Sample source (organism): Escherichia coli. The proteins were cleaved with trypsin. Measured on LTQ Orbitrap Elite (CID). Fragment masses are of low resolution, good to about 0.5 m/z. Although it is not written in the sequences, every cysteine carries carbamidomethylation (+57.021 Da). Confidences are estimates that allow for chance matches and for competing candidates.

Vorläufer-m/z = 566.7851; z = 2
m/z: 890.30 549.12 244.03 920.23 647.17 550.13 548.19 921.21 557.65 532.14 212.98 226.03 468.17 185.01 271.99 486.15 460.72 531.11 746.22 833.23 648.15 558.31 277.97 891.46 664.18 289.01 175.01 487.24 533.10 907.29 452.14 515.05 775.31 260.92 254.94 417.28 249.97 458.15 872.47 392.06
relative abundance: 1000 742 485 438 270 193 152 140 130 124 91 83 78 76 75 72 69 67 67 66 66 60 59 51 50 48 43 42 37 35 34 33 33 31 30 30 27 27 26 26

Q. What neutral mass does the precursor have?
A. Multiplying (m/z − 1.00728) by 2 gives a neutral mass of 1131.556 Da.

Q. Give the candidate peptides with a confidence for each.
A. VISSVDDNAGR
Match confidence: high, 99%

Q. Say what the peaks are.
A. 920.23 [y9+]; 647.17 [y6+]; 921.21 [y9+ 13C]; 557.65 [p-H2O++]; 532.14 [y5+]; 212.98 [b2+]; 468.17 [b5-H2O+]; 185.01 [a2+]; 271.99 [a3+]; 486.15 [b5+]; 460.72 [y9++]; 746.22 [y7+]; 833.23 [y8+]; 648.15 [y6+ 13C]; 175.01 [y1+]; 533.10 [y5+ 13C]; 515.05 [y5-NH3+]; 458.15 [a5+]

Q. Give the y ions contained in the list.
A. y1, y5, y6, y7, y8 and y9.

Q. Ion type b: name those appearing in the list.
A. b2 and b5.